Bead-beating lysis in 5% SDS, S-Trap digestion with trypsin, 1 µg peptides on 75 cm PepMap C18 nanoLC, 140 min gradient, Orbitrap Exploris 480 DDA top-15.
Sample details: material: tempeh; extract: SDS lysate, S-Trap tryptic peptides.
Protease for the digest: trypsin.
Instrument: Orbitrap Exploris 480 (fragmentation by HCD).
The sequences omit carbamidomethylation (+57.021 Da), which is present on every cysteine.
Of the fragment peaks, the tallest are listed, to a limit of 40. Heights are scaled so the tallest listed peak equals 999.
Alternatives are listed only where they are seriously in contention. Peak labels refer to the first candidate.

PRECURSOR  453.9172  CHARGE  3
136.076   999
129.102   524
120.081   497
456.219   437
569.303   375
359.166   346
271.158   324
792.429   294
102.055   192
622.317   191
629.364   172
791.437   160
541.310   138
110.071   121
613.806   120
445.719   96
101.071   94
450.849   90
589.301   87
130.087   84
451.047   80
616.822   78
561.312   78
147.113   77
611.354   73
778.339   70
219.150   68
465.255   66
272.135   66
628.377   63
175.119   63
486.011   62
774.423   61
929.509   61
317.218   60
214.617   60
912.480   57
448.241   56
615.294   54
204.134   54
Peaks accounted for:
147.113 y1 +K
204.134 y2 +G
317.218 y3 +L
628.377 y6 +S[Dehydrated]NK
791.437 y7 +Y
359.166 b3 +SRD
456.219 b4 +P
569.303 b5 +I
129.102 y1-H2O
130.087 y1-NH3
611.354 y6-NH3
541.310 a5
448.241 p-NH3(3+)
272.135 int. RD
136.076 Y immonium
Match: SRDPIYS[Dehydrated]NKLGK (85%); alternatively something else (15%)
Monoisotopic mass: 1358.7306 Da; Error: -0.6 ppm; Matched intensity: 53%; Bonds covered: 7 of 11; Stretches of unproven order: S1-D3, S7-K9